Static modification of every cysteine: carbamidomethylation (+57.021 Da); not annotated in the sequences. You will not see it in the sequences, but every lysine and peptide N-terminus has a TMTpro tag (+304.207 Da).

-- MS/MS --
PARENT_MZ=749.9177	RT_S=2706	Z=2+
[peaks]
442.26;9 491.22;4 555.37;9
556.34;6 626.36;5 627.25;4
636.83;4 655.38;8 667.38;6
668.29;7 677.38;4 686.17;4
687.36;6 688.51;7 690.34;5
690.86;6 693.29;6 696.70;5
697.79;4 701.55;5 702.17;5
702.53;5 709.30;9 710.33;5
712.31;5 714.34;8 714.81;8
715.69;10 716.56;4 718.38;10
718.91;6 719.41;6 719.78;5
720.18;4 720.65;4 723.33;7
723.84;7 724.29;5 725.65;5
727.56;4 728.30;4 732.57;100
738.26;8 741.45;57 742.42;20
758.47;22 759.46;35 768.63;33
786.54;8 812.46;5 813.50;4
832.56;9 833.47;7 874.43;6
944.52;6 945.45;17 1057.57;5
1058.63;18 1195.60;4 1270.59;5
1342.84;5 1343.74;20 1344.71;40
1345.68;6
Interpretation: HLADAPAVSASR, probability 90%
Modified residues: only the fixed ones; Formula: C58[13C]7H108N18[15N]2O20; Precursor error: -1.1 ppm; Explained intensity: 11%; Backbone bonds with an ion: 5 of 11; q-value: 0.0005; From protein: Uncharacterized protein (KY5_5699, A0A291QGR9); Position in protein: 270-281
Peaks accounted for: 758.47 (y8) | 442.26 (b1) | 555.37 (b2) | 723.33 (b4-H2O) | 944.52 (y10) | 687.36 (y7) | 626.36 (b3) | 812.46 (b5) | 1057.57 (y11)

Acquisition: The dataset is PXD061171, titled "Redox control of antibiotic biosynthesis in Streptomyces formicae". organism=Streptomyces formicae. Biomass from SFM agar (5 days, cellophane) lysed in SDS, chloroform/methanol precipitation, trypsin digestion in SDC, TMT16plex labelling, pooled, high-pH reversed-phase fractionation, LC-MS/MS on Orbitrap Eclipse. Cleaved with trypsin. The measurements used Orbitrap Eclipse as the mass spectrometer and CID for fragmentation. Fragment tolerance: 0.5 m/z.